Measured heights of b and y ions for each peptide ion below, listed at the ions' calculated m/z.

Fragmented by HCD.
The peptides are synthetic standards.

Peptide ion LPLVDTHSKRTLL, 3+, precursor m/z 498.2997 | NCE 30
132.10/60 y1+
211.14/300 b2+
324.23/20 b3+
359.23/40 y6++
427.76/60 y7++
478.29/440 y8++
502.33/40 y4+
535.80/200 y9++
538.32/40 b5+
585.34/719 y10++
624.86/60 b11++
630.43/40 y5+
641.88/999 y11++
681.40/60 b12++
690.40/919 y12++
717.46/160 y6+
854.52/40 y7+
955.57/40 y8+
1070.60/40 y9+
1169.66/20 y10+

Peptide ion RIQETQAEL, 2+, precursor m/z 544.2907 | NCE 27
132.10/250 y1+
261.14/100 y2+
270.19/40 b2+
314.67/70 b5++
332.18/50 y3+
378.70/170 b6++
398.25/140 b3+
414.22/310 b7++
460.24/20 y4+
478.74/80 b8++
527.29/180 b4+
628.34/200 b5+
756.40/759 b6+
827.44/999 b7+
956.48/679 b8+

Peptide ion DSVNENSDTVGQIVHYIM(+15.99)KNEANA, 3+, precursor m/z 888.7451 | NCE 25
203.07/320 b2+
302.13/210 b3+
404.18/70 y4+
416.18/200 b4+
518.22/80 y5+
545.22/390 b5+
603.78/110 y10++
659.26/80 b6+
802.40/759 y14++
851.93/230 y15++
902.46/350 y16++
959.97/410 y17++
1003.49/699 y18++
1060.51/999 y19++
1125.03/420 y20++
1182.05/809 y21++

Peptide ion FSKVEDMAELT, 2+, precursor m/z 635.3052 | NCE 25
120.07/160 y1+
233.15/280 y2+
363.20/40 b3+
454.71/70 b8++
519.23/280 b9++
561.77/50 y10++
575.78/80 b10++
591.31/60 b5+
706.34/40 b6+
837.38/110 b7+
907.41/50 y8+
908.42/180 b8+
1037.46/999 b9+
1150.54/90 b10+

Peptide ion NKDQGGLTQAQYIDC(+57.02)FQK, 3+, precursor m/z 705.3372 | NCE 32
147.11/294 y1+
275.17/118 y2+
358.17/88 b3+
407.71/118 b8++
422.24/88 y3+
471.74/118 b9++
487.23/88 y7++
507.25/176 b10++
543.25/88 b5+
582.27/470 y4+
600.27/206 b6+
697.30/705 y5+
713.36/294 b7+
810.38/735 y6+
814.41/147 b8+
942.46/176 b9+
973.44/999 y7+
1013.50/206 b10+
1101.50/264 y8+
1141.56/176 b11+
1172.54/264 y9+

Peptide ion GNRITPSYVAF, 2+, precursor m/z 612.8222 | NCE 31
166.09/559 y1+
237.12/629 y2+
328.17/30 b3+
336.19/30 y3+
363.70/30 b7++
441.26/30 b4+
445.23/450 b8++
494.76/360 b9++
530.28/100 b10++
542.30/210 b5+
683.34/40 y6+
726.39/170 b7+
889.45/999 b8+
988.52/619 b9+
1059.56/220 b10+

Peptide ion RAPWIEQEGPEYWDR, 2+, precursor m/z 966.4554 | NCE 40
175.12/999 y1+
228.15/230 b2+
290.15/80 y2+
476.23/100 y3+
511.28/110 b4+
624.36/130 b5+
639.29/330 y4+
753.40/260 b6+
852.89/30 y13++
865.38/100 y6+
881.46/90 b7+
922.41/400 y7+
1010.51/210 b8+
1051.45/120 y8+
1067.53/230 b9+
1164.58/20 b10+
1179.51/150 y9+
1293.62/280 b11+
1308.55/180 y10+
1421.63/130 y11+
1456.69/40 b12+
1607.71/40 y12+
1704.77/160 y13+
1757.79/70 b14+
1775.80/70 y14+

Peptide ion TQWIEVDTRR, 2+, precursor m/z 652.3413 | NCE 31
175.12/375 y1+
230.11/999 b2+
416.19/500 b3+
432.27/624 y3+
529.28/125 b4+
537.79/624 y8++
601.82/250 y9++
646.36/125 y5+
775.41/125 y6+
888.49/250 y7+
1074.57/250 y8+
1129.56/125 b9+

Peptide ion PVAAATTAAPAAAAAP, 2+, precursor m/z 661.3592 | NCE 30
187.11/999 y2+
258.14/70 y3+
268.17/20 b3+
329.18/10 y4+
339.20/30 b4+
410.24/40 b5+
511.29/20 b6+
683.37/40 b8+
754.41/80 b9+
993.54/40 b12+
1064.57/20 b13+
1135.61/40 b14+

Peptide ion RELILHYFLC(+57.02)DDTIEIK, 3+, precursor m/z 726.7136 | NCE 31
147.11/220 y1+
260.20/240 y2+
381.73/999 b6++
389.24/90 y3+
463.27/699 b7++
502.32/20 y4+
512.32/110 b4+
536.80/410 b8++
553.77/20 y9++
593.34/160 b9++
603.37/80 y5+
625.40/679 b5+
627.31/20 y10++
673.36/60 b10++
718.40/100 y6+
730.87/90 b11++
762.46/440 b6+
777.37/50 y12++
788.38/330 b12++
833.43/110 y7+
838.91/320 b13++
895.45/130 b14++
925.53/120 b7+
959.97/300 b15++
993.46/290 y8+
1016.51/20 b16++
1072.59/30 b8+
1106.54/290 y9+
1185.68/20 b9+
1253.61/280 y10+
1416.67/120 y11+

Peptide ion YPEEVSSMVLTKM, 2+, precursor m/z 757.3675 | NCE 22
150.06/30 y1+
261.12/170 b2+
278.15/300 y2+
379.20/230 y3+
390.17/110 b3+
492.29/230 y4+
519.21/170 b4+
591.35/60 y5+
618.28/230 b5+
627.31/50 y11++
675.84/999 y12++
682.84/150 b12++
705.31/60 b6+
722.39/60 y6+
809.43/100 y7+
896.46/330 y8+
923.38/60 b8+
995.53/160 y9+
1022.45/190 b9+
1124.57/120 y10+
1135.53/210 b10+
1236.58/160 b11+
1253.61/200 y11+
1350.66/40 y12+

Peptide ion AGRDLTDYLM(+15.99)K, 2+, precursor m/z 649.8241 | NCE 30
147.11/366 y1+
285.17/67 b3+
294.15/599 y2+
365.18/67 b7++
400.19/100 b4+
407.23/133 y3+
446.71/200 b8++
503.25/133 b9++
570.30/333 y4+
576.77/67 b10++
614.33/67 b6+
685.32/33 y5+
729.35/999 b7+
892.42/633 b8+
1005.50/833 b9+
1152.54/200 b10+

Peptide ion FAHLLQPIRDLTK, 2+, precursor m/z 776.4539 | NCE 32
147.11/190 y1+
219.11/40 b2+
248.16/170 y2+
356.17/999 b3+
361.24/70 y3+
469.26/410 b4+
476.27/30 y4+
582.34/250 b5+
596.34/120 b10++
598.87/30 y10++
632.37/70 y5+
652.88/60 b11++
667.40/380 y11++
702.92/80 y12++
703.40/110 b12++
710.40/180 b6+
745.46/30 y6+
807.45/20 b7+
842.51/699 y7+
970.57/290 y8+
1076.64/30 b9+
1083.65/659 y9+
1191.66/90 b10+
1196.74/340 y10+
1304.75/40 b11+
1333.80/30 y11+
1405.80/20 b12+

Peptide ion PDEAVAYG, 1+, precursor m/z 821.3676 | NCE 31
213.09/240 b2+
239.10/40 y2+
310.14/20 y3+
342.13/509 b3+
413.17/999 b4+
512.24/240 b5+
583.27/200 b6+
746.34/30 b7+